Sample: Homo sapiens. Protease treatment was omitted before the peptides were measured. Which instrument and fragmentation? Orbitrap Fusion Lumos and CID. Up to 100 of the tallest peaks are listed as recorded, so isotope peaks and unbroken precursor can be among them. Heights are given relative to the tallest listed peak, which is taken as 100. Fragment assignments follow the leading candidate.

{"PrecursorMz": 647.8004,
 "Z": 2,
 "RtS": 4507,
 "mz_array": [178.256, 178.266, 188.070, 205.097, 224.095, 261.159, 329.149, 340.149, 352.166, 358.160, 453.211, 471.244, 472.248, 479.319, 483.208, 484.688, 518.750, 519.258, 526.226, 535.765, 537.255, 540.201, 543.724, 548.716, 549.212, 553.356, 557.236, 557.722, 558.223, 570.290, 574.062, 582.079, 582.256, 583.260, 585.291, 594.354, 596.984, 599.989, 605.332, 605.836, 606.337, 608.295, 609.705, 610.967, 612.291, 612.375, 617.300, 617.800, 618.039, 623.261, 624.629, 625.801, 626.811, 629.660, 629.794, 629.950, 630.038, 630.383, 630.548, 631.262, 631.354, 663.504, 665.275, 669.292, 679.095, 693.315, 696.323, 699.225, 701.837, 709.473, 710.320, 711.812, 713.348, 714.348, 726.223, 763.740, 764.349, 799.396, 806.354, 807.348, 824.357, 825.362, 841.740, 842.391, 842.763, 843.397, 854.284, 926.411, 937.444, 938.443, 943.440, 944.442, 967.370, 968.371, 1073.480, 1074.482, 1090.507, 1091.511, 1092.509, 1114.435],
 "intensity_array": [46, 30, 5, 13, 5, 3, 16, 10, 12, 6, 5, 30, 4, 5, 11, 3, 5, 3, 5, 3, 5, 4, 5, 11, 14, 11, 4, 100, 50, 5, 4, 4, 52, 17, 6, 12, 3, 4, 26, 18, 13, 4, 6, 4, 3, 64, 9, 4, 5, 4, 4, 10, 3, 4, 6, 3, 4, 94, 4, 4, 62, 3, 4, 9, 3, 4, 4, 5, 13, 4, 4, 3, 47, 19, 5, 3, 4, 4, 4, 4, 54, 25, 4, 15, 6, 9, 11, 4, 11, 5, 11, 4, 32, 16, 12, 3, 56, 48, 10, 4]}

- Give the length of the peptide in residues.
  10 residues.

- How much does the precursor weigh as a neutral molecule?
  Take the m/z, subtract 1.00728, multiply what remains by 2, and you get 1293.586 Da.

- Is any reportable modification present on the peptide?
  Negative.

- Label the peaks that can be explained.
  205.097 -> y1 +W, 352.166 -> y2 +F, 453.211 -> y3 +T, 582.256 -> y4 +E, 710.320 -> y5 +Q, 824.357 -> y6 +N, 937.444 -> y7 +I, 358.160 -> b3 +EEV, 471.244 -> b4 +I, 585.291 -> b5 +N, 713.348 -> b6 +Q, 842.391 -> b7 +E, 943.440 -> b8 +T, 1090.507 -> b9 +F, 806.354 -> y6-H2O, 340.149 -> b3-H2O, 696.323 -> b6-NH3, 926.411 -> b8-NH3, 1073.480 -> b9-NH3, 472.248 -> b4 isotope, 583.260 -> y4 isotope, 714.348 -> b6 isotope, 825.362 -> y6 isotope, 843.397 -> b7 isotope, 938.443 -> y7 isotope, 944.442 -> b8 isotope, 1074.482 -> b9-NH3 isotope, 1091.511 -> b9 isotope, 1092.509 -> b9 2nd isotope

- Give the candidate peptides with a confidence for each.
  #1 EEVINQETFW, confident

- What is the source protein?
  Rap guanine nucleotide exchange factor 2 (RAPGEF2, Q9Y4G8), residues 761 to 770.

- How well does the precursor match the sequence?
  Calculated m/z: 647.8011; error: -1.1 ppm.

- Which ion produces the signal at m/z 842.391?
  The m/z 842.391 peak is b7, meaning the first 7 residues (EEVINQE), charge 1+.

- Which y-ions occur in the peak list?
  y1, y2, y3, y4, y5, y6 and y7.